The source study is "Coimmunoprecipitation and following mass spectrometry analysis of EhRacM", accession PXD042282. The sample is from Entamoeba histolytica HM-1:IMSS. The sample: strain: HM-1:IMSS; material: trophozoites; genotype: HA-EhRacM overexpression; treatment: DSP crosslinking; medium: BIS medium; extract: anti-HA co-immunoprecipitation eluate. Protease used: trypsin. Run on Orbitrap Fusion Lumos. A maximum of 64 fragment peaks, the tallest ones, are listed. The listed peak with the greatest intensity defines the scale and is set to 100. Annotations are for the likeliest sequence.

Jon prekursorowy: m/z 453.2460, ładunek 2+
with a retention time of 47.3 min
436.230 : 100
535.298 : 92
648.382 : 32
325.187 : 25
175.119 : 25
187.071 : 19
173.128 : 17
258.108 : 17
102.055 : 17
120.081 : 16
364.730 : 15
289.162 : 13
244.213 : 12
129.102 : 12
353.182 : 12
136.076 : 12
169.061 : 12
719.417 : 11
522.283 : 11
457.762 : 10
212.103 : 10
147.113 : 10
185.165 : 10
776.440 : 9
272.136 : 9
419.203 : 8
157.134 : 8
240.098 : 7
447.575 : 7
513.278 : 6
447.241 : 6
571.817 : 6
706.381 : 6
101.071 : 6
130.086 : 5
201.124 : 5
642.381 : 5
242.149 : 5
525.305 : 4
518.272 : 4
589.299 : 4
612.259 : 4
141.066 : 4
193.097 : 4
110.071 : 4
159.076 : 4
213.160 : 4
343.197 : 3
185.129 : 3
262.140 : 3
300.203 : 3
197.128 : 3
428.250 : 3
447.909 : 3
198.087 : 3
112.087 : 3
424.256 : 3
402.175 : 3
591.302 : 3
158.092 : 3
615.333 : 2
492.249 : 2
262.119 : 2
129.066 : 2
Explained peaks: 175.12: y1; 289.16: y2; 436.23: y3; 535.30: y4; 648.38: y5; 719.42: y6; 776.44: y7; 187.07: b2; 258.11: b3; 158.09: y1-NH3; 272.14: y2-NH3; 419.20: y3-NH3; 518.27: y4-NH3; 169.06: b2-H2O; 240.10: b3-H2O; 353.18: b4-H2O; 102.06: a1; 159.08: a2; 101.07: int GA-CO; 129.07: int GA; 157.13: int AL-CO; 185.13: int AL; 185.17: int LV-CO; 213.16: int LV; 242.15: int GAL; 262.12: int FN; 112.09: R-NH3 immonium; 120.08: F immonium
Interpretation: EGALVFNR 99%
Modifications: none
Molecular formula: C40H64N12O12
Theoretical neutral mass: 904.4767 Da
Precursor mass error: +0.9 ppm
Intensity explained: 65%
Cleavages seen: 7 of 7
Taxon: Entamoeba histolytica